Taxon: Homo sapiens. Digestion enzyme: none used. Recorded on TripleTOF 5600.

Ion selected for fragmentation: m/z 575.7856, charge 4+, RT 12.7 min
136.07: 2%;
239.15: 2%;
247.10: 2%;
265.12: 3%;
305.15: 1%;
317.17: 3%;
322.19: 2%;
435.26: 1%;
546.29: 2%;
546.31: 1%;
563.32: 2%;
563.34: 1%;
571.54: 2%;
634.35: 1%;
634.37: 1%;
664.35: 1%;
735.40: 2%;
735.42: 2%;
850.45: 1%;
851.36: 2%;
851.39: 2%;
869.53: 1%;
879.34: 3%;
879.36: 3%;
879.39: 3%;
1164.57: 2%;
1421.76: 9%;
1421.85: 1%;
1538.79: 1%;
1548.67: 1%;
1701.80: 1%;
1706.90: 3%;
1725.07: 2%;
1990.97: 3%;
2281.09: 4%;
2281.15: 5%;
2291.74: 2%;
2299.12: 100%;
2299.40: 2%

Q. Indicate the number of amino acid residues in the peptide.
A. It contains 18 residues.

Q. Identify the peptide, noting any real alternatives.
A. EYWDRETRSARDTAQIFR [0.99]

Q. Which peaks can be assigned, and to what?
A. 1421.76 (y12), 879.36 (b6), 265.12 (a2), 1706.90 (y14), 1990.97 (y16-17), 571.54 (precursor-17(4+)), 1164.57 (y10), 563.32 (y4), 735.42 (y6), 322.19 (y2), 851.36 (a6), 634.37 (y5), 546.31 (y4-17), 305.15 (y2-17), 1548.67 (b12-17), 850.45 (y7), 435.26 (y3)

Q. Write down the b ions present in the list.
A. b6.

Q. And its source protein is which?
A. HLA class I histocompatibility antigen, alpha chain E (HLA-E, P13747), residues 79 to 96.